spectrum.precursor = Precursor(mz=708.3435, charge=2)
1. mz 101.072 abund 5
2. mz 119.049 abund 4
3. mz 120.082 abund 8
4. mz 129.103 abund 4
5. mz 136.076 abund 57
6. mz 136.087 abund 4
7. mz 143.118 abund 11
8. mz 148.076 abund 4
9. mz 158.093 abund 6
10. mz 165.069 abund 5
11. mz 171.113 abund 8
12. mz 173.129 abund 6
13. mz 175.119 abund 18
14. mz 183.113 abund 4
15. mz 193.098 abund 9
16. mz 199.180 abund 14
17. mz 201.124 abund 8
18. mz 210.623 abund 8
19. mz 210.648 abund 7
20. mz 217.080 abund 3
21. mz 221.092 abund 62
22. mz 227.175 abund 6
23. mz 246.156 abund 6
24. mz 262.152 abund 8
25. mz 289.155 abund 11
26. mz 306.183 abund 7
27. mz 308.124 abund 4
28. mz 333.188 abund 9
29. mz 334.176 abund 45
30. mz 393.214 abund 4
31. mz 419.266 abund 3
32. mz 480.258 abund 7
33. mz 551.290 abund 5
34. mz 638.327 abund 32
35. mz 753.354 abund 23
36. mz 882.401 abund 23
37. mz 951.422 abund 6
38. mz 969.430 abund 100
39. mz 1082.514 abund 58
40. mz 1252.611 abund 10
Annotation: y1 +R = 175.12; y2 +S = 262.15; y3 +A = 333.19; y4 +F = 480.26; y5 +A = 551.29; y6 +S = 638.33; y7 +D = 753.35; y8 +Q[Deamidated] = 882.40; y9 +S = 969.43; y10 +L = 1082.51; y12 +GI = 1252.61; b2 +YG = 221.09; b3 +I = 334.18; y1-NH3 = 158.09; y9-H2O = 951.42; a2 = 193.10; a3 = 306.18; int GI-CO = 143.12; int GI = 171.11; int LS-CO = 173.13; int LS-H2O = 183.11; int IL-CO = 199.18; int LS = 201.12; int IL = 227.18; imm F = 120.08; imm Y = 136.08
Plausible peptides:
1) YGILSQ[Deamidated]DSAFASR [0.99]
Mods: deamidation on Q6; Calculated monoisotopic mass: 1414.6729 Da; Precursor mass error: -0.3 ppm; Bond coverage: 12 of 12; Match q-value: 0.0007; From protein: Porin (H16_A3402, Q0K6A1); Location: 159-171; Organism: Cupriavidus necator; Order not fixed by the main ion series: none

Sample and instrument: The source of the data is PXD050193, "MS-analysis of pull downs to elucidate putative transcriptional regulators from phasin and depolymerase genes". Sample source (organism): Cupriavidus necator H16. Biotinylated promoter DNA on streptavidin magnetic beads pulled down proteins from French-press lysates. Eluates were separated by SDS-PAGE, then in-gel reduced, alkylated and trypsin-digested, and desalted on C18 StageTips. Analysis used a 50 cm C18 nanoLC column on a Q Exactive HF, DDA top10 HCD. Sample details: strain: Re2058/pCB113 (derived from H16); material: promoter pull-down eluate from crude protein extract; medium: mineral salts medium with canola oil and urea; treatment: promoter DNA pull-down. The protein sample was treated with trypsin for digestion. Spectrometer: Q Exactive HF. Note that fragments of known charge are reported as if singly charged.